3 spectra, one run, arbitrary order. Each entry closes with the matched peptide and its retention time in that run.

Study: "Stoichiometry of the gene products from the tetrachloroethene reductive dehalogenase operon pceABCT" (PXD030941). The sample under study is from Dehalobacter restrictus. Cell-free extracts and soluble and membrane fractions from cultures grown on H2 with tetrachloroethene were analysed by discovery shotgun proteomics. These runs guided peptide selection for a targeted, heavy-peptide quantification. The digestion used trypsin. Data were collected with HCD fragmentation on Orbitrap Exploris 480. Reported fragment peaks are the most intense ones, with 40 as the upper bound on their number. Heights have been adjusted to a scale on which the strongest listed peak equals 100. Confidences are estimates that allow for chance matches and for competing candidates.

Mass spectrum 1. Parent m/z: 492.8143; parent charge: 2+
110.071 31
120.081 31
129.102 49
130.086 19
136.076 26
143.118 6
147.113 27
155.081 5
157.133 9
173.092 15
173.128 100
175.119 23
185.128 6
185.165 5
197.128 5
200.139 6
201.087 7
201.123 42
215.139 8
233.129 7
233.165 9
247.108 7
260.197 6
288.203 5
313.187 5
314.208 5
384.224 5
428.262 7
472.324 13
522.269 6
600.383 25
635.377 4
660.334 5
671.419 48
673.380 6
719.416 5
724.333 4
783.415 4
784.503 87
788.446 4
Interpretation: TVLAQAIIR (confidence 0.99)
Annotation: 173.13 = a2; 784.50 = y7; 671.42 = y6; 201.12 = b2; 600.38 = y5; 175.12 = y1; 472.32 = y4; 157.13 = internal LA-CO; 185.13 = internal LA; 288.20 = y2; 384.22 = internal LAQA; 313.19 = internal LAQ; 314.21 = b3
RT: 57.2 min

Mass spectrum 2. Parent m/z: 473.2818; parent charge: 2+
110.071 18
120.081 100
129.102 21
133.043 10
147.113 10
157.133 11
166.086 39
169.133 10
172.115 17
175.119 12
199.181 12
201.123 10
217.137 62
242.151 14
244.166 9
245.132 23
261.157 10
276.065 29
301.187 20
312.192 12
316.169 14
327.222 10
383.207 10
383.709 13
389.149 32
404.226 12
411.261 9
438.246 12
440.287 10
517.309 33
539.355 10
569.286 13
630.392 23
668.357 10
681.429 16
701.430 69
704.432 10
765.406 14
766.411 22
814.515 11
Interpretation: MLAILTGAR (confidence 0.99)
Annotation: 701.43 = y7; 217.14 = a2; 517.31 = y5; 245.13 = b2; 630.39 = y6; 316.17 = b3; 175.12 = y1; 404.23 = y4; 814.52 = y8
RT: 60.3 min

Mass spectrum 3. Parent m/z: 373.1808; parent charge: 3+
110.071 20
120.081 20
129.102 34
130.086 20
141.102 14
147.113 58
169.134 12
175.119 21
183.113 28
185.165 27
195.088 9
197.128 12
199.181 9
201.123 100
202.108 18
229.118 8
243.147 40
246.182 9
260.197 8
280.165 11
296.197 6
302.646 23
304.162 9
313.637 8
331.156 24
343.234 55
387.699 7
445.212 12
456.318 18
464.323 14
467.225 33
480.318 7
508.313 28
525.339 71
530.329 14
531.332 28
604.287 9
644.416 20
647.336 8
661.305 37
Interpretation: DLDLGHYER (confidence 0.99)
Annotation: 201.12 = a2; 661.31 = y5; 467.23 = y3; 331.16 = y5++; 302.65 = y4++; 175.12 = y1; 110.07 = imm H; 445.21 = y7++; 604.29 = y4; 304.16 = y2; 229.12 = b2; 387.70 = y6++
RT: 49.8 min